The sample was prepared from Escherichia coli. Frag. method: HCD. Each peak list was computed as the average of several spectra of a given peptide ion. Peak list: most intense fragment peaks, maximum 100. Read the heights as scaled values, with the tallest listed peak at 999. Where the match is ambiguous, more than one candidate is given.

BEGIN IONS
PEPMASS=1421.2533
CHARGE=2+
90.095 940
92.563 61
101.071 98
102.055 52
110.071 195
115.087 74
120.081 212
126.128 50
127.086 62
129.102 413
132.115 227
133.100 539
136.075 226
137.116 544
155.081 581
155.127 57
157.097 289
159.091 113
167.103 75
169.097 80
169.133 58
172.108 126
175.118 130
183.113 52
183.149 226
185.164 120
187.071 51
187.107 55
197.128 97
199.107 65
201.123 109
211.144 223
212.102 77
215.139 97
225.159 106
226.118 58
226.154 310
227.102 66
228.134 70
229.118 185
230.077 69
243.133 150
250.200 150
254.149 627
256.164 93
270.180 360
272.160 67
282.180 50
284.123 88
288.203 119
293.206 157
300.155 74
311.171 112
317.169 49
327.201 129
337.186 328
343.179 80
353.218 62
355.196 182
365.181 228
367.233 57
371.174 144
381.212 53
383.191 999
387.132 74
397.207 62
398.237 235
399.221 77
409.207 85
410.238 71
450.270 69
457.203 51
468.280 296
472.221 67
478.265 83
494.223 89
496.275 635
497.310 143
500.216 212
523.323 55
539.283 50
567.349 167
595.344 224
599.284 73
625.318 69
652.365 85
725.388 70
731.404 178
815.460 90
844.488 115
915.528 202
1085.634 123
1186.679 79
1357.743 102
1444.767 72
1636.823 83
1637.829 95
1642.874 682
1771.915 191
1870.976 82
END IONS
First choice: GVLK[Carboxy]PGVELVEPTSGNTGIALAYVAAAR[Carboxy] - 0.60; alternatively HAPLAVRLDGTQFQLKWM[Oxidation]WQMLR - 0.15
The fragments do not clearly separate these candidates.
Labelled peaks (top candidate):
mz,ion
157.10,b(2)
270.18,b(3)
129.10,a(2)
102.06,imm(E)
136.08,imm(Y)